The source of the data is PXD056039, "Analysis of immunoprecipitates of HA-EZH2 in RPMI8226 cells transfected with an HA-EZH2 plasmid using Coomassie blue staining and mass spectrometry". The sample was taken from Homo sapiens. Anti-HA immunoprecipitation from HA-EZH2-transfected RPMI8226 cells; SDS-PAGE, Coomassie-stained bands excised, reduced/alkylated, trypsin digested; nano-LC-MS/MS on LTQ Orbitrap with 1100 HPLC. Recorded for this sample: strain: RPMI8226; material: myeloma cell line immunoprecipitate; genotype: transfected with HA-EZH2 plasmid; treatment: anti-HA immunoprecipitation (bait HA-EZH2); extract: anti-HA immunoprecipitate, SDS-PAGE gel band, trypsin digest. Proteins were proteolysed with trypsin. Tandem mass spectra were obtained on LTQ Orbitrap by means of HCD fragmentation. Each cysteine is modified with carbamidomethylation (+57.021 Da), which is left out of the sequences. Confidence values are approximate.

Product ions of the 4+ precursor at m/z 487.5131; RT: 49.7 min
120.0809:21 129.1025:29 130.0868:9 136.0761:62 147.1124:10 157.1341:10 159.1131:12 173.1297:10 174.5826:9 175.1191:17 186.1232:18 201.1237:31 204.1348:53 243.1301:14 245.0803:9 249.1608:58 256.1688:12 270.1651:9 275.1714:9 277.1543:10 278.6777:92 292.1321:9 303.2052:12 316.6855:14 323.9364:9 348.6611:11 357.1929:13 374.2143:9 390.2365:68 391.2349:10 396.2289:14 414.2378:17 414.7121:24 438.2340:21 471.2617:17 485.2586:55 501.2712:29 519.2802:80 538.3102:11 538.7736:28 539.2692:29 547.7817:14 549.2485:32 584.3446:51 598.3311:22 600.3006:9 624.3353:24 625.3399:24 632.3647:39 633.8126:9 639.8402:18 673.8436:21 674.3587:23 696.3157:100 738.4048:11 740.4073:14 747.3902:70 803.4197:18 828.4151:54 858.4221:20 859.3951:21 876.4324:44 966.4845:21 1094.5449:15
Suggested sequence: REAQLAALQYEEEKIR (firm, 99%)
Calculated monoisotopic mass: 1946.0221 Da
Share of listed intensity explained: 17%
Backbone bonds with an ion: 9 of 15
Source protein: DISP complex protein LRCH3 (LRCH3, Q96II8)
Species: Homo sapiens
Precursor neutral mass: 1946.023 Da
Fragment ions:
y1	175.1191
y6	803.4197
y7	966.4845
y8	1094.5449
y8++	547.7817
y10++	639.8402
b3	357.1929
b4++	243.1301
b5	598.3311
b7	740.4073
y8-H2O++	538.7736
y8-NH3++	539.2692
Imm-Y	136.0761